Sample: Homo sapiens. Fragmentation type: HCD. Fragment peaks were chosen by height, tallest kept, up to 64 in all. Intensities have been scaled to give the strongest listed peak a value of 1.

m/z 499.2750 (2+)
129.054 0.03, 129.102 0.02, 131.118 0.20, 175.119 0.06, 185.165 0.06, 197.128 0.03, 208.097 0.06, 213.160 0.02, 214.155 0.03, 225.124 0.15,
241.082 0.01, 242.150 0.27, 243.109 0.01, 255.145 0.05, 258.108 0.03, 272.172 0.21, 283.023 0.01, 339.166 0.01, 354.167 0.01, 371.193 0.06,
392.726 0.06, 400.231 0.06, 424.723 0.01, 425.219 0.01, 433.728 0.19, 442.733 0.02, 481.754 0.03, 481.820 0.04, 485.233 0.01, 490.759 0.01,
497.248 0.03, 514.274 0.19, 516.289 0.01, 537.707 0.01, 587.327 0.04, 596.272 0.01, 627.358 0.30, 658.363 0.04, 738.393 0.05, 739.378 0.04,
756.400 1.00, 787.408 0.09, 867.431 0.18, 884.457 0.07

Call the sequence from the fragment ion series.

Precursor m/z 499.2750 at 2+ works out to 996.535 Da neutral mass.

From a start of water plus a proton (19.018), the y ions read from the C-terminal end:
y1 175.119: +156.101 = R
y2 272.172: +97.053 = P
y3 400.231: +128.059 = Q
y4 514.274: +114.043 = N
y5 627.358: +113.084 = L/I
y6 756.400: +129.042 = E
y7 884.457: +128.057 = Q
MH+ minus the last y ion: 113.09 = L/I

b ions: N-terminus first, starting mass one proton (1.007):
b2 242.150: +241.143 = maybe L/I + Q; order not shown
b3 371.193: +129.043 = E

Matched peptide: LQELNQPR. Calculated mass: 996.535 Da. Caveat: nothing in these steps tells L from I.

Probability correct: 99%
Assigned peaks: 175.119 (y1), 214.155 (a2), 225.124 (b2-NH3), 242.150 (b2), 243.109 (int. NQ), 255.145 (y2-NH3), 258.108 (int. QE), 272.172 (y2), 354.167 (b3-NH3), 371.193 (b3), 400.231 (y3), 433.728 (y7-H2O²⁺), 442.733 (y7²⁺), 485.233 (int. QELN), 490.759 (p-NH3²⁺), 497.248 (y4-NH3), 514.274 (y4), 627.358 (y5), 738.393 (y6-H2O), 739.378 (y6-NH3), 756.400 (y6), 867.431 (y7-NH3), 884.457 (y7)